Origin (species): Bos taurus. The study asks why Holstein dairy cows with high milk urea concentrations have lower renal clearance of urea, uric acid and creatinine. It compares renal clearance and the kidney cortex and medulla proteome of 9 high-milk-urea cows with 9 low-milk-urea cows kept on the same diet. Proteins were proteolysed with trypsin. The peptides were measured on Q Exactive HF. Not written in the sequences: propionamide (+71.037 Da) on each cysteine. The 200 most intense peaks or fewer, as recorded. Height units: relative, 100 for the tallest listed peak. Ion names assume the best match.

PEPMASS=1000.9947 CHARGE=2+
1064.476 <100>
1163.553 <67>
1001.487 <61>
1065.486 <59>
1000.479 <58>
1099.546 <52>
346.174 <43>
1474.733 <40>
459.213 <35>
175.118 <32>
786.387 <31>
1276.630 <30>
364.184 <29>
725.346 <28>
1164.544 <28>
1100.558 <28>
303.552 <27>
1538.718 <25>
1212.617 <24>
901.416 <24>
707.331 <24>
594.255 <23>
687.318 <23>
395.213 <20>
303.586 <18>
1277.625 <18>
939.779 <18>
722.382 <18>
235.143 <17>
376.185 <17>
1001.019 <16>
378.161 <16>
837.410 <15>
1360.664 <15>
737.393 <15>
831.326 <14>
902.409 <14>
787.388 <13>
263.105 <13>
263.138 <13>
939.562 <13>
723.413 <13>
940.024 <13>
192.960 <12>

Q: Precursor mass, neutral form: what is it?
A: Result 1999.975 Da; calc: (m/z − 1.00728) × 2.

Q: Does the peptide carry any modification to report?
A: Yes, the following: oxidation on M14.

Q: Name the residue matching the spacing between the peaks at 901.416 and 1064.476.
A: Here the gap is 163.060, a match for tyrosine (Y) with its residue mass of 163.063.

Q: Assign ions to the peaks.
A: y1 +R 175.118, y3 +M[+15.9949]H 459.213, y5 +LD 687.318, y6 +V 786.387, y7 +D 901.416, y8 +Y 1064.476, y9 +V 1163.553, y10 +L 1276.630, y12 +DF 1538.718, b3 +LSY 364.184, b6 +VDF 725.346, y3-CH4SO 395.213, y7-CH4SO 837.410, y8-CH4SO 1000.479, y9-CH4SO 1099.546, y12-CH4SO 1474.733, b3-H2O 346.174, b6-H2O 707.331, internal YV-CO 235.143, internal YV 263.138, internal DFL 376.185, internal YVD 378.161, y6 iso1 787.388, y8-CH4SO iso1 1001.487, y8 iso1 1065.486, y9-CH4SO iso1 1100.558, y10 iso1 1277.625

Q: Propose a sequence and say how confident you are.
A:
1. LSYVDFLVYDVLDM[+15.9949]HR | secure, 99%

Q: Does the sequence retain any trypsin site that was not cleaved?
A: No site was missed.

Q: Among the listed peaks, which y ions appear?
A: y1, y3, y5, y6, y7, y8, y9, y10 and y12.

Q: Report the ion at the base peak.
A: Peak m/z 1064.476 -> y8: the last 8 residues (YDVLDMHR), charge 1+.